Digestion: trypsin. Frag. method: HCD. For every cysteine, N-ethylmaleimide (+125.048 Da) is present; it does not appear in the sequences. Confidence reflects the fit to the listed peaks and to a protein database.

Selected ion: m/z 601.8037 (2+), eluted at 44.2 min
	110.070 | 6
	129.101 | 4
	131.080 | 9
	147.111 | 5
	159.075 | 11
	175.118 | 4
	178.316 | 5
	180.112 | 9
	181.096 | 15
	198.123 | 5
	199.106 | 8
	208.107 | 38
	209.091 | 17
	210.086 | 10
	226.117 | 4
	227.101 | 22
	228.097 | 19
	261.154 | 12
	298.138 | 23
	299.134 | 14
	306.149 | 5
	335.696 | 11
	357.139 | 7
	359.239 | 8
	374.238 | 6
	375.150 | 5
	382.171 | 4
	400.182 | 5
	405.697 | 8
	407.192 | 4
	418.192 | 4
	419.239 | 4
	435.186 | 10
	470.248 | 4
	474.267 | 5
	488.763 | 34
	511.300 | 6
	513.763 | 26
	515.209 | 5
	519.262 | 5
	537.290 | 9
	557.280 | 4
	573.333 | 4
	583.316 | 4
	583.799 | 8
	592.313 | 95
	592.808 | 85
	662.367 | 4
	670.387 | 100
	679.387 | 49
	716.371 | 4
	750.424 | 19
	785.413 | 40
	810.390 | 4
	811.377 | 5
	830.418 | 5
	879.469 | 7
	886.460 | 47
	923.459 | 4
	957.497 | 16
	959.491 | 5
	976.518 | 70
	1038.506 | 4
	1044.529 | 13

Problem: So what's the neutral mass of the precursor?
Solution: 1201.593 Da, the result of (m/z minus 1.00728) times 2.

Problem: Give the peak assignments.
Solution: 175.118 -> y1, 359.239 -> y3, 474.267 -> y4, 573.333 -> y5, 670.387 -> y6, 335.696 -> y6(2+), 785.413 -> y7, 886.460 -> y8, 957.497 -> y9, 1044.529 -> y10, 159.075 -> b2, 418.192 -> b5, 470.248 -> y9-H2O(2+), 513.763 -> y10-H2O(2+), 557.280 -> y11-H2O(2+), 228.097 -> b3-H2O, 299.134 -> b4-H2O, 400.182 -> b5-H2O, 515.209 -> b6-H2O, 131.080 -> a2, 375.150 -> internal-SATD

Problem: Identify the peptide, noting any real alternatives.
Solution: ASSATDPVDALR 0.99